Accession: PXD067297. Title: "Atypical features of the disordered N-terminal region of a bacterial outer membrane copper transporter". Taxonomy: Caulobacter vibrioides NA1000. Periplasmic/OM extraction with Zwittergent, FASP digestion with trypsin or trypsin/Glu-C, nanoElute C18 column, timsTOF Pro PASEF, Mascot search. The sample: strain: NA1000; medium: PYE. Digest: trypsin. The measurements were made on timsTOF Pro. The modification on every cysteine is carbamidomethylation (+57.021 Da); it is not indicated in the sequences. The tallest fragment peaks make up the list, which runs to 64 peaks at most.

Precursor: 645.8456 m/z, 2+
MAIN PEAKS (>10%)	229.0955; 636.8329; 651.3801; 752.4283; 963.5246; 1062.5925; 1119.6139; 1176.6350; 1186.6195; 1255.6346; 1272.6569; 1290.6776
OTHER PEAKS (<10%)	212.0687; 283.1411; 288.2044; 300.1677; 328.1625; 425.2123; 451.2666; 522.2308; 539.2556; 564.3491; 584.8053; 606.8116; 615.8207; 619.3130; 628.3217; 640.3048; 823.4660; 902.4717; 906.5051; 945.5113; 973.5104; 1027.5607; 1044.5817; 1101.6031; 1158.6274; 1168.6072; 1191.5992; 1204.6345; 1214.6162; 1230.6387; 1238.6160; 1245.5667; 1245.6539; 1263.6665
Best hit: NGGVGT[-18.0106]ATSLYIR
Match confidence: 90%
PTMs: dehydration on T6 | Chemical formula: C56H91N17O18 | Calculated monoisotopic mass: 1289.6728 Da | Bonds covered: 11 of 12 | From protein: Vitamin B12 receptor (CCNA_01826, A0A0H3C7I0) | Organism: Caulobacter vibrioides | Neutral mass: 1289.677 Da | Residues the ladder does not order: I12-R13
Identified fragments:
b3-17 212.07
b3 229.10
y2 288.20
a4 300.17
b4 328.16
y3 451.27
b7-17 522.23
b7 539.26
y4 564.35
precursor-18^2 636.83
b8 640.30
y5 651.38
y6 752.43
y7 823.47
y8 906.51
y9-18 945.51
y9 963.52
y10-18 1044.58
y10 1062.59
y11-18 1101.60
y11 1119.61
y12-18 1158.63
y12 1176.64
precursor 1290.68